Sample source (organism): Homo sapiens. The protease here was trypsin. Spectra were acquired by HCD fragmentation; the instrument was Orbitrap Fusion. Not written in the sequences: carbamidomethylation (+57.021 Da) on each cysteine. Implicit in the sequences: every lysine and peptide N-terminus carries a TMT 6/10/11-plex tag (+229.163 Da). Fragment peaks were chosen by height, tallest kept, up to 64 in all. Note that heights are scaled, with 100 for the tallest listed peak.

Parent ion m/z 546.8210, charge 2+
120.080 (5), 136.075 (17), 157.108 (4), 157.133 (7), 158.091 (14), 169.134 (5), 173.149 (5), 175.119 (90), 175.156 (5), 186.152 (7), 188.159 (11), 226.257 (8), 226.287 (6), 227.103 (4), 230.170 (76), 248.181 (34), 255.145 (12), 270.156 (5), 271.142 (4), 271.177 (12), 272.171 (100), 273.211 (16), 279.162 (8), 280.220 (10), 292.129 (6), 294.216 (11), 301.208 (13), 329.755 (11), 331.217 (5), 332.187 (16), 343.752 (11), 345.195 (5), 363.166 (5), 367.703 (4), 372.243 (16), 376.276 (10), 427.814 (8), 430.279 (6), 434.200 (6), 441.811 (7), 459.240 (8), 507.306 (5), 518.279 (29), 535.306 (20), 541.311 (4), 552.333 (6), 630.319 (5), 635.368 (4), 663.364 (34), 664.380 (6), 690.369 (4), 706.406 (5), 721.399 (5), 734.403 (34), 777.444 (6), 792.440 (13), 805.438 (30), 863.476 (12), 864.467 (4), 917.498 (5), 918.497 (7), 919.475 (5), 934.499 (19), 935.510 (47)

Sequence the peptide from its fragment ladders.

Precursor m/z = 546.8210, charge = 2+, neutral mass = 1091.627 Da.

The y ladder begins at 19.018 (water plus a proton) and is read from the C-terminus:
y1 175.119: +156.101 = R
y ion 430.279: +255.160 = perhaps R + V (order unknown)
y ion 721.399: +291.120 = perhaps Q + Y (order unknown)
y ion 792.440: +71.041 = A
From the end of the y ladder to the whole peptide (MH+): 300.19 = A with the terminal +229.16

b series, reading in from the N-terminus, initial value a proton (1.007):
b1 301.208: +300.201 = A with the terminal +229.16
b2 372.243: +71.035 = A
b3 535.306: +163.063 = Y
b4 663.364: +128.058 = Q
b5 734.403: +71.039 = A
b6 805.438: +71.035 = A
MH+ minus water minus the last b ion: 269.19 = perhaps L/I + R (order unknown)

Between the cleavages of b 805.438 and y 175.119, by the precursor mass: 113.09 = L/I

The peptide AAYQAAIR is the match, with a theoretical mass of 1091.629 Da. These steps cannot tell L from I.

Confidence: secure, 99%
Fragment assignments:
175.119 → y1
430.279 → y4
721.399 → y6
792.440 → y7
301.208 → b1
372.243 → b2
535.306 → b3
663.364 → b4
734.403 → b5
805.438 → b6
157.108 → y1-H2O
158.091 → y1-NH3
271.177 → y2-NH3
541.311 → y5-NH3
273.211 → a1
507.306 → a3
635.368 → a4
706.406 → a5
777.444 → a6
271.142 → QAA internal
363.166 → AYQ internal
434.200 → AYQA internal
136.075 → Imm-Y
230.170 → intact tag